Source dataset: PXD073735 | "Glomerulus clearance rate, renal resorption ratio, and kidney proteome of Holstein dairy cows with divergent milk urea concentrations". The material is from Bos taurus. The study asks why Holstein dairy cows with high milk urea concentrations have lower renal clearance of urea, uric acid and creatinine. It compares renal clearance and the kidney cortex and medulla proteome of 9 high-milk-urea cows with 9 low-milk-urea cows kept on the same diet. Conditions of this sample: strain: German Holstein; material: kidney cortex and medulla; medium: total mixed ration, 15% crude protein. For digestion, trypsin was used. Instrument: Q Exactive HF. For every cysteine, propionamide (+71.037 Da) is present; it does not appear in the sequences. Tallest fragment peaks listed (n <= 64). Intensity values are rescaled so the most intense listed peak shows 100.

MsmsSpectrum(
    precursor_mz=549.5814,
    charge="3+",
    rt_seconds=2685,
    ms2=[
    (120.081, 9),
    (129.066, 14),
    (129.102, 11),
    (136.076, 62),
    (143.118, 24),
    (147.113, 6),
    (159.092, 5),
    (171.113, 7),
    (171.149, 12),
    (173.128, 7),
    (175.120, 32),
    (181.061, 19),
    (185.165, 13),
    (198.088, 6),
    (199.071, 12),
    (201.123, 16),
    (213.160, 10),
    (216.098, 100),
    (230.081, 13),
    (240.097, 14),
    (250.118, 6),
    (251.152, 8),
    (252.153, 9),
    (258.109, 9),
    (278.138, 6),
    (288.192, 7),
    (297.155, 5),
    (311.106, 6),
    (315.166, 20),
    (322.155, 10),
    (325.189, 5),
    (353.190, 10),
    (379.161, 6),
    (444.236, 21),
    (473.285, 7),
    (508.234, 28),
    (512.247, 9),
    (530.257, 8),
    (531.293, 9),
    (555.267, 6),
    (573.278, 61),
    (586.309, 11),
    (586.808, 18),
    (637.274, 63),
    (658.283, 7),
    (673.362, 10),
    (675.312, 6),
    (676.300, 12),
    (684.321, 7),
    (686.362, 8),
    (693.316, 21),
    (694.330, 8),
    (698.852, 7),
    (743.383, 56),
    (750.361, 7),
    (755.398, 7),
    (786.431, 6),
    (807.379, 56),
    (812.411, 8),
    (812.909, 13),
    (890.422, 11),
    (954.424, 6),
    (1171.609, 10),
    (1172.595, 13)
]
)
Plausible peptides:
1) SQVTNYM[Oxidation]GIEWM[Oxidation]R, 99%
Chemical formula: C70H107N19O23S2; Precursor mass error: -0.3 ppm; Share of listed intensity explained: 68%; Bond coverage: 10 of 12; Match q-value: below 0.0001; Precursor neutral mass: 1645.722 Da; Stretches of unproven order: S1-Q2, T4-N5
Ions assigned: 216.10 b(2), 637.27 y(4), 136.08 imm. Y, 573.28 y(4)-CH4SO, 743.38 y(6)-CH4SO, 807.38 y(6), 175.12 y(1), 508.23 y(3), 143.12 int. GI-CO, 693.32 b(6), 444.24 y(3)-CH4SO, 315.17 b(3), 201.12 int. VT, 199.07 b(2)-NH3, 676.30 b(6)-NH3, 890.42 y(7)-CH4SO, 322.16 y(2), 512.25 b(5)-H2O, 686.36 y(5)-CH4SO, 530.26 b(5), 173.13 int. VT-CO, 750.36 y(5), 171.11 int. GI, 954.42 y(7), 675.31 b(6)-H2O, 198.09 b(2)-H2O, 311.11 int. YM[Oxidation], 379.16 int. TNY, 159.09 imm. W, 297.16 b(3)-H2O